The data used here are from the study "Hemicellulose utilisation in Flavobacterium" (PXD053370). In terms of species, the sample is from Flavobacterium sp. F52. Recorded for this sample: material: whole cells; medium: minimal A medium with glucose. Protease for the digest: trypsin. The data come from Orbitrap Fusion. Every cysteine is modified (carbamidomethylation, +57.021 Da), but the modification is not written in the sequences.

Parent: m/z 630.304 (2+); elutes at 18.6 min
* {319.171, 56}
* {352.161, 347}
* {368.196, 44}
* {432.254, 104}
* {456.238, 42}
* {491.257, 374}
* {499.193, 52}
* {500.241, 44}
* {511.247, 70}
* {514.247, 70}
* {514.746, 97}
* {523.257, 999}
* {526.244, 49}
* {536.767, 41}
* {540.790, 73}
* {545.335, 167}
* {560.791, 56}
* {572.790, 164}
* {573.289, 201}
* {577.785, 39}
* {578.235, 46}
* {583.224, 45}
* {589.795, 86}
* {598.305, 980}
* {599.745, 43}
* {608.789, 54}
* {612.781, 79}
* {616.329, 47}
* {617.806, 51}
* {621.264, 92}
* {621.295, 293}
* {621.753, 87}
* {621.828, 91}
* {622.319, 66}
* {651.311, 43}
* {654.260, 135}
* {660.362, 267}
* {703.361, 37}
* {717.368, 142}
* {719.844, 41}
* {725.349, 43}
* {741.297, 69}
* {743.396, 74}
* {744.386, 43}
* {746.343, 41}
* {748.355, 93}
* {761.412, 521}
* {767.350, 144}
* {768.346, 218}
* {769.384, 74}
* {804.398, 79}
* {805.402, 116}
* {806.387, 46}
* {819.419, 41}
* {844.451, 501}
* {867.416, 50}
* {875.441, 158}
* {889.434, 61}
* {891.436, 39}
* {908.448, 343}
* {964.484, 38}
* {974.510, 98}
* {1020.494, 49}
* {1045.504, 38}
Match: DVHM(ox)TDLISGR 99%
Calculated monoisotopic mass: 1258.5976 Da; Intensity explained: 64%; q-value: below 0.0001; Order not shown by the fragments: S9-R11
What each peak is: y3+ 319.17 | b3+ 352.16 | y4+ 432.25 | y9-CH4SO++ 491.26 | b4+ 499.19 | y9-H2O++ 514.25 | y9++ 523.26 | y10-CH4SO++ 540.79 | y5+ 545.34 | y10++ 572.79 | y10++ 13C 573.29 | parent-CH4SO++ 598.31 | parent-H2O++ 621.30 | y6+ 660.36 | y7-H2O+ 743.40 | y7-NH3+ 744.39 | y7+ 761.41 | y8-CH4SO+ 844.45 | y8+ 908.45 | y9+ 1045.50